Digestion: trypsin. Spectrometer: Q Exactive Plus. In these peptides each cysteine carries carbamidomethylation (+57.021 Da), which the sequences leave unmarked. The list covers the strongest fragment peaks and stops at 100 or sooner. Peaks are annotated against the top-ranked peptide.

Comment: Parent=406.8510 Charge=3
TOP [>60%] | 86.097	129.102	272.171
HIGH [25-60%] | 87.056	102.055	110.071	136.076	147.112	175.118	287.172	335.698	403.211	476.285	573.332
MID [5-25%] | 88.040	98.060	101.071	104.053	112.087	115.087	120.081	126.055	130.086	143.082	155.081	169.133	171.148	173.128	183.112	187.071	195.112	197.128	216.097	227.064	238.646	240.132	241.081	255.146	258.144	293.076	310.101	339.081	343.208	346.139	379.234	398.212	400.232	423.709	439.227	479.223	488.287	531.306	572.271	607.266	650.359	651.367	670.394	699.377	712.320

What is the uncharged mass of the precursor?
Neutral mass = 3 × (m/z − 1.00728) = 1217.531 Da.

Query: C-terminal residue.
It is arginine (R).

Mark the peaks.
mz,ion
175.118,y1 +R
272.171,y2 +P
403.211,y3 +M
531.306,y4 +K
423.709,y7²⁺ +EGE
255.146,y2-NH3
479.223,y8-H2O²⁺
227.064,b2-NH3
87.056,a1
216.097,a2
102.055,immonium E
104.053,immonium M
112.087,immonium R-NH3

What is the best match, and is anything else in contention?
NEEEGEKMPR
Reliability: fairly confident, 95%
Other possibilities: n/a

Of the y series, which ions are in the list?
y1, y2, y3, y4 and y7.

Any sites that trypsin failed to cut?
Number missed: 1, directly after K7.

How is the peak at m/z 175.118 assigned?
m/z 175.118 is labelled y1, which refers to the last residue (R), charge 1+.